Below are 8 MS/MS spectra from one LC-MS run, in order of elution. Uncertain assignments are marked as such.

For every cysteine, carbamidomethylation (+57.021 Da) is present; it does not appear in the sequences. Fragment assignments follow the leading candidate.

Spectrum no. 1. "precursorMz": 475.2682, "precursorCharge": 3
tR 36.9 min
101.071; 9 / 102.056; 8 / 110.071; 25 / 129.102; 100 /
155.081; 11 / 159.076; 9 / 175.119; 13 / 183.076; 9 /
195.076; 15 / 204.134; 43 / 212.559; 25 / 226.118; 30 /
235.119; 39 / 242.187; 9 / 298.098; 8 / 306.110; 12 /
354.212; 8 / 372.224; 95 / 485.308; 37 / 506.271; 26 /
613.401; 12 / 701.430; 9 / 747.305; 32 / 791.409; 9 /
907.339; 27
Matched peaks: {"204.13": "y(2) +GK", "372.22": "y(4) +PA", "485.31": "y(5) +I", "613.40": "y(6) +K", "129.10": "y(1)-18", "354.21": "y(4)-18", "195.08": "b(2)-17", "226.12": "internal-PAG", "101.07": "imm(Q)", "102.06": "imm(E)"}
Proposed sequence: NPQTGAEIKIPAGK - 0.90
Elemental formula: C62H106N18O20 | Calculated mass: 1422.7831 Da | Bonds covered: 4 of 13

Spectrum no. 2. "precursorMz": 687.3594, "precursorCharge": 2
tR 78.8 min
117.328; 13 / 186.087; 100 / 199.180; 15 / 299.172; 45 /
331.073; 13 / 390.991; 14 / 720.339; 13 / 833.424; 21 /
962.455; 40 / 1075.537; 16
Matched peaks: {"720.34": "y(7)", "833.42": "y(8) +I", "962.46": "y(9) +E", "1075.54": "y(10) +I", "186.09": "b(2) +GQ", "299.17": "b(3) +L"}
Proposed sequence: GQLIEIMANEAGK - 0.90
Elemental formula: C58H100N16O20S | Calculated mass: 1372.7021 Da | Bonds covered: 5 of 12

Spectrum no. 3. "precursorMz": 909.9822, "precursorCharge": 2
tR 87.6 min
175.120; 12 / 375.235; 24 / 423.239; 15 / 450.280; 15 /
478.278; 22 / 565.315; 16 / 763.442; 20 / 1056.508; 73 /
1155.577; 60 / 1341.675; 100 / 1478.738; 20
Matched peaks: {"175.12": "y(1) +R", "375.24": "y(3) +SL", "1056.51": "y(10)", "1155.58": "y(11) +V", "1341.68": "y(13) +SV", "1478.74": "y(14) +H", "478.28": "b(5)", "565.32": "b(6) +S", "763.44": "b(8) +VV", "450.28": "a(5)"}
Proposed sequence: VGAIHSVVFGGFSADSLR - 0.80 or IGAVHSVVFGGFSADSLR - 0.10

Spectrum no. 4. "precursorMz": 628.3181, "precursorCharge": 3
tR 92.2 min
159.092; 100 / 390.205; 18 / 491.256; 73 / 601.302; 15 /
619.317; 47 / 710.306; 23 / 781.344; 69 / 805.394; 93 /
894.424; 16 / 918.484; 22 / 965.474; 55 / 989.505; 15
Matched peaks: {"390.21": "y(4)", "491.26": "y(5) +T", "619.32": "y(6) +Q", "805.39": "y(7) +W", "918.48": "y(8) +L", "989.51": "y(9) +A", "710.31": "b(7)", "781.34": "b(8) +A", "894.42": "b(9) +L", "965.47": "b(10) +A", "601.30": "y(6)-18", "159.09": "imm(W)"}
Proposed sequence: AHGSLDEALALWQTGSAR - 0.90
Elemental formula: C81H127N25O27 | Calculated mass: 1881.9333 Da | Bonds covered: 8 of 17

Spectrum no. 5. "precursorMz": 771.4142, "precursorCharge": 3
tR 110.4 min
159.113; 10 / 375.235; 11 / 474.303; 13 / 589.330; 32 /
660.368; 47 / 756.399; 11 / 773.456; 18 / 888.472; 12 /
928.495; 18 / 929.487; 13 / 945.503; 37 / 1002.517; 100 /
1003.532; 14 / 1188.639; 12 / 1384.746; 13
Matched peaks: {"375.24": "y(3) +VTR", "474.30": "y(4) +V", "589.33": "y(5) +D", "660.37": "y(6) +A", "773.46": "y(7) +L", "888.47": "y(8) +D", "945.50": "y(9) +G", "1002.52": "y(10) +G", "1188.64": "y(12) +SV", "1384.75": "y(14) +PV", "928.50": "b(9)"}
Proposed sequence: ATTGSLFHLPVSVGGDLADVVTR - 0.90
Elemental formula: C102H166N28O33 | Calculated mass: 2311.2172 Da | Bonds covered: 10 of 22

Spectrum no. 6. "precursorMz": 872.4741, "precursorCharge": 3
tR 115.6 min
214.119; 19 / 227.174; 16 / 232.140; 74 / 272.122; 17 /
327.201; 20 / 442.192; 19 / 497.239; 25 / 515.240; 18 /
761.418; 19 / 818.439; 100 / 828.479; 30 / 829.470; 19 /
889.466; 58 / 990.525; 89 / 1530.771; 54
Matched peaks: {"232.14": "y(2) +GR", "761.42": "y(7)", "818.44": "y(8) +G", "889.47": "y(9) +A", "990.53": "y(10) +T", "1530.77": "y(16)", "272.12": "b(3)-18", "515.24": "b(6)-18", "214.12": "internal-VN", "227.17": "internal-LL", "327.20": "internal-IVN", "442.19": "internal-PGTGE"}
Proposed sequence: STTATAIVNLLPGTGEVTAGSITLDGR - 0.60

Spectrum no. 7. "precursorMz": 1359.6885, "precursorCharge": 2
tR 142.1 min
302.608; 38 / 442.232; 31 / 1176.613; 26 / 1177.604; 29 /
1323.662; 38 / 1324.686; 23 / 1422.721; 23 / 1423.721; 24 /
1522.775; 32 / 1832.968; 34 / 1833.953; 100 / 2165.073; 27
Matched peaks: {"1176.61": "y(12)", "1323.66": "y(13) +F", "1422.72": "y(14) +V", "1832.97": "y(18)", "442.23": "b(5)", "1423.72": "y(14) isotope"}
Proposed sequence: ALADAIESDPDVVVFGEDVGALGGVFR - 0.60

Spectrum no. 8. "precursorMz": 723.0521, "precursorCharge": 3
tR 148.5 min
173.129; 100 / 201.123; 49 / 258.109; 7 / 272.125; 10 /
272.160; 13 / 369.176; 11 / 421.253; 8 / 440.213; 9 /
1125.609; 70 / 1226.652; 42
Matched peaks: {"421.25": "y(3) +VFR", "1125.61": "y(9)", "1226.65": "y(10) +T", "201.12": "b(2) +SL", "272.16": "b(3) +A", "369.18": "b(4)-18", "440.21": "b(5)-18", "173.13": "a(2)", "258.11": "internal-ADA", "272.13": "internal-EAA"}
Proposed sequence: SLADAIEAAVTPLEHLDVFR - 0.90
Elemental formula: C97H155N25O31 | Calculated mass: 2166.1321 Da | Bonds covered: 5 of 19

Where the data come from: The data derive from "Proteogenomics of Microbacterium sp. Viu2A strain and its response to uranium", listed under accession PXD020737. Material from Microbacterium sp. was analysed. Recorded for this sample: strain: Viu2A. The proteins underwent trypsin digestion. The instrument was Q Exactive HF.